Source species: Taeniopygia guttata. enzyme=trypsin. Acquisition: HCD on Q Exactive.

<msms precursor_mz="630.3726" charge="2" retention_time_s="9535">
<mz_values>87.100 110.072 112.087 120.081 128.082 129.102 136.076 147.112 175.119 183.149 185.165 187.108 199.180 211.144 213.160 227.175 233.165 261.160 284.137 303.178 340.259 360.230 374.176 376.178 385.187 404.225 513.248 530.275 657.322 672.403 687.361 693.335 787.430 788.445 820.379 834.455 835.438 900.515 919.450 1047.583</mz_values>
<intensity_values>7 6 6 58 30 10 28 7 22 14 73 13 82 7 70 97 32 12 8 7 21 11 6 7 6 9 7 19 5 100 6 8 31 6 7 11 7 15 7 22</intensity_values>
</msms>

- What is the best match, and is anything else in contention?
  - VLFIDPSLTVR - 99%

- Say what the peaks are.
  112.087	Imm-R-NH3
120.081	Imm-F
175.119	y1
185.165	a2
213.160	b2
233.165	LF-CO internal
261.160	LF internal
360.230	b3
672.403	y6
787.430	y7
900.515	y8
1047.583	y9

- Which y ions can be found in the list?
  y1, y6, y7, y8 and y9.

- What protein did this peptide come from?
  Anterior gradient 2, protein disulphide isomerase family member (AGR2, H0YWH6), residues 125 to 135.

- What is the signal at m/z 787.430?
  The peak at m/z 787.430 is y7: the last 7 residues (DPSLTVR), charge 1+.

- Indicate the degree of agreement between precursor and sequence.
  The mass error is +1.7 ppm, as the calculated m/z is 630.3715.